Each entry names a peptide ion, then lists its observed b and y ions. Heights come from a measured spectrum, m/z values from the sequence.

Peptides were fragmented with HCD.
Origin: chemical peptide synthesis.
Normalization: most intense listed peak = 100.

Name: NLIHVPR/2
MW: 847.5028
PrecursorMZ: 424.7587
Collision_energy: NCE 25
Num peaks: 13
175.1190 3 y1+
228.1343 49 b2+
254.6532 32 y4++
272.1717 19 y2+
311.1952 53 y5++
341.2183 19 b3+
367.7372 12 y6++
371.2401 25 y3+
478.2773 8 b4+
508.2990 100 y4+
577.3456 6 b5+
621.3831 67 y5+
734.4672 2 y6+

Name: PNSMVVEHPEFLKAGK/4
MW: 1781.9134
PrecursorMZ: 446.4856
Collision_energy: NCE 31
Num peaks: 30
147.1128 23 y1+
202.1368 2 y4++
204.1343 34 y2+
212.1030 39 b2+
275.1714 56 y3+
299.1350 46 b3+
332.2130 2 y6++
342.8625 12 y9+++
403.2664 30 y4+
418.8995 3 y11+++
430.1755 36 b4+
445.2607 51 y8++
447.7105 2 b8++
451.9224 3 y12+++
513.7902 42 y9++
516.3504 12 y5+
529.2439 25 b5+
560.7582 16 b10++
578.3115 20 y10++
627.8457 64 y11++
634.2924 7 b11++
663.4188 29 y6+
677.3799 64 y12++
742.9001 15 y13++
786.4161 7 y14++
792.4614 19 y7+
889.5142 100 y8+
894.4138 2 b8+
1026.5731 9 y9+
1155.6157 2 y10+

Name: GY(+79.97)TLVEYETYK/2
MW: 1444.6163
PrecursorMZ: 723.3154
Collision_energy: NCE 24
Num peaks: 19
147.1128 4 y1+
301.0584 27 b2+
310.1761 4 y2+
402.1061 45 b3+
411.2238 9 y3+
515.1901 31 b4+
540.2664 10 y4+
573.2899 3 y9++
614.2585 31 b5+
694.8047 1 y10++
703.3297 31 y5+
743.3011 9 b6+
832.3723 100 y6+
906.3645 4 b7+
931.4407 62 y7+
1035.4071 1 b8+
1044.5248 26 y8+
1136.4547 1 b9+
1145.5725 27 y9+

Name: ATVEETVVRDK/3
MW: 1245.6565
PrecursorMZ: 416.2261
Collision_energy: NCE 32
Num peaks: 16
147.1128 51 y1+
173.0921 39 b2+
262.1397 5 y2+
308.6925 8 y5++
359.2163 12 y6++
418.2408 29 y3+
423.7376 10 y7++
488.2589 26 y8++
517.3093 87 y4+
537.7931 14 y9++
588.3170 7 y10++
616.3777 68 y5+
717.4254 100 y6+
829.4302 17 b8+
846.4680 84 y7+
975.5106 63 y8+

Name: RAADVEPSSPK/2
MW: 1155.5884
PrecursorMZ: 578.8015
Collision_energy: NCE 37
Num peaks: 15
147.1128 25 y1+
244.1656 100 y2+
299.1826 2 b3+
321.6639 3 b6++
331.1976 19 y3+
414.2096 43 b4+
418.2296 2 y4+
513.2780 17 b5+
515.2824 26 y5+
642.3206 89 b6+
739.3734 4 b7+
743.3934 5 y7+
826.4053 16 b8+
913.4374 50 b9+
1000.4946 1 y10+

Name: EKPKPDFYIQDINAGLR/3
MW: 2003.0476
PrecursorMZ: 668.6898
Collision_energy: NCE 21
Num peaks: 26
175.1190 7 y1+
242.1499 4 b4++
258.1448 7 b2+
345.2245 14 y3+
416.2616 14 y4+
443.7407 39 y8++
500.2827 29 y9++
503.2556 14 b8++
530.3045 61 y5+
559.7977 43 b9++
581.8144 4 y10++
623.8270 57 b10++
643.3886 43 y6+
655.3486 4 y11++
681.3405 54 b11++
737.8824 32 b12++
758.4155 96 y7+
761.3884 11 y13++
794.9039 11 b13++
830.4225 11 b14++
842.4407 4 b7+
873.9623 89 y15++
886.4741 100 y8+
999.5582 14 y9+
1005.5040 25 b8+
1118.5880 18 b9+

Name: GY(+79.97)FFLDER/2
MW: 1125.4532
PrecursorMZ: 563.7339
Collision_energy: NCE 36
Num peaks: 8
175.1190 25 y1+
301.0584 99 b2+
304.1616 100 y2+
419.1885 22 y3+
448.1268 26 b3+
532.2725 36 y4+
679.3409 57 y5+
826.4094 49 y6+

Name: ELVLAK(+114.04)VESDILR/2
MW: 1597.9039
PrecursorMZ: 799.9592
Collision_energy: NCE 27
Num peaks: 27
175.1190 13 y1+
243.1339 48 b2+
288.2030 11 y2+
342.2024 56 b3+
401.2871 11 y3+
455.2864 19 b4+
516.3140 10 y4+
526.3235 28 b5+
537.3011 16 y8++
572.8196 25 y9++
603.3461 32 y5+
629.3617 72 y10++
678.8959 45 y11++
732.3887 65 y6+
735.4379 5 y12++
768.4614 22 b6+
831.4570 90 y7+
867.5298 14 b7+
996.5724 7 b8+
1073.5950 81 y8+
1083.6045 4 b9+
1144.6321 100 y9+
1198.6313 3 b10+
1257.7162 59 y10+
1311.7155 3 b11+
1356.7845 11 y11+
1424.7996 5 b12+

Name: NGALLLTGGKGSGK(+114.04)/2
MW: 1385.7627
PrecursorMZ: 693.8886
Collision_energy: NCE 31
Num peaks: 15
172.0717 16 b2+
243.1088 79 b3+
261.1557 18 y1+
318.1772 17 y2+
356.1928 51 b4+
462.2307 9 y4+
469.2769 24 b5+
582.3610 9 b6+
636.8671 11 y13++
647.3471 18 y6+
704.3686 59 y7+
805.4163 100 y8+
918.5003 92 y9+
1031.5844 62 y10+
1144.6685 13 y11+

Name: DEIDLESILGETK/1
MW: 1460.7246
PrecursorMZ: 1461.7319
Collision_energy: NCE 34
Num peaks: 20
147.1128 3 y1+
245.0768 40 b2+
248.1605 31 y2+
358.1609 35 b3+
377.2031 7 y3+
434.2245 69 y4+
473.1878 77 b4+
547.3086 100 y5+
586.2719 46 b5+
660.3926 31 y6+
715.3145 40 b6+
747.4247 64 y7+
802.3465 47 b7+
876.4673 20 y8+
915.4305 16 b8+
989.5513 25 y9+
1028.5146 5 b9+
1104.5782 10 y10+
1217.6624 7 y11+
1346.7050 6 y12+

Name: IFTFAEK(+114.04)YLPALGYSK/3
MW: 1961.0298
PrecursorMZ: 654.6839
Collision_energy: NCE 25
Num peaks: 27
234.1448 2 y2+
261.1598 17 b2+
362.2074 5 b3+
368.2054 34 y7++
397.2082 1 y3+
424.7475 4 y8++
454.2296 8 y4+
509.2758 1 b4+
557.7820 2 b8++
567.3137 5 y5+
580.3130 2 b5+
614.3240 2 b9++
627.3481 3 y10++
638.3508 5 y6+
691.8694 2 y11++
709.3555 4 b6+
727.3879 8 y12++
735.4036 100 y7+
800.9221 6 y13++
848.4876 9 y8+
851.4460 28 y14++
924.9802 9 y15++
951.4935 3 b7+
1011.5510 7 y9+
1114.5568 11 b8+
1227.6409 7 b9+
1253.6888 1 y10+